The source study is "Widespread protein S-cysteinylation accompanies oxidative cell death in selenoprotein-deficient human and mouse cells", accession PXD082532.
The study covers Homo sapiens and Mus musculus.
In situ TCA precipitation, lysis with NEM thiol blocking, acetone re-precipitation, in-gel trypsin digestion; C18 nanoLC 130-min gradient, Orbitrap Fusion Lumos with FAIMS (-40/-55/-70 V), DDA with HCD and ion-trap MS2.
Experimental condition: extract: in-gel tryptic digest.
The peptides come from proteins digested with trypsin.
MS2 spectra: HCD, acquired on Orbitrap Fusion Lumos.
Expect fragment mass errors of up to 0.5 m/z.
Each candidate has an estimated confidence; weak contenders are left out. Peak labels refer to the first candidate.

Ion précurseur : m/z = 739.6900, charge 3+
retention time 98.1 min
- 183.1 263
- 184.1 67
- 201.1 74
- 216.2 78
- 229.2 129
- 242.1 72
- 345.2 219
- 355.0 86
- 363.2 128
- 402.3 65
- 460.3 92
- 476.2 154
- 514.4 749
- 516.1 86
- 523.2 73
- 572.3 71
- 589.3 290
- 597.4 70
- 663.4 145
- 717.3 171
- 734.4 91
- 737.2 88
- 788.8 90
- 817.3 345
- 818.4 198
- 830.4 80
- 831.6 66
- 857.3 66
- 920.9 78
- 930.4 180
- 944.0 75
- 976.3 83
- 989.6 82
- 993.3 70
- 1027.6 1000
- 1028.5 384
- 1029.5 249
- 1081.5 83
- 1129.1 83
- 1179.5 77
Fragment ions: 345.2 -> y3, 460.3 -> y4, 817.3 -> y6, 930.4 -> y7, 1027.6 -> y8, 514.4 -> y8²⁺, 216.2 -> b2, 363.2 -> b3, 476.2 -> b4, 717.3 -> b6, 830.4 -> b7, 589.3 -> y5 or b5, 818.4 -> y6 M+1, 1028.5 -> y8 M+1
Sequence: TNM[Oxidation]LLQLDGSTPIC[Nethylmaleimide]EDIGR
Est. probability: 99%
PTMs: oxidation on M3 and N-ethylmaleimide on C14 | Theoretical neutral mass: 2216.0453 Da | Precursor mass error: +1.3 ppm | Share of listed intensity explained: 62% | Cleavages seen: 10 of 18 | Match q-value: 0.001 | Order not fixed by the main ion series: T1-N2, L5-Q6, D8-T11, C14-E15, I17-R19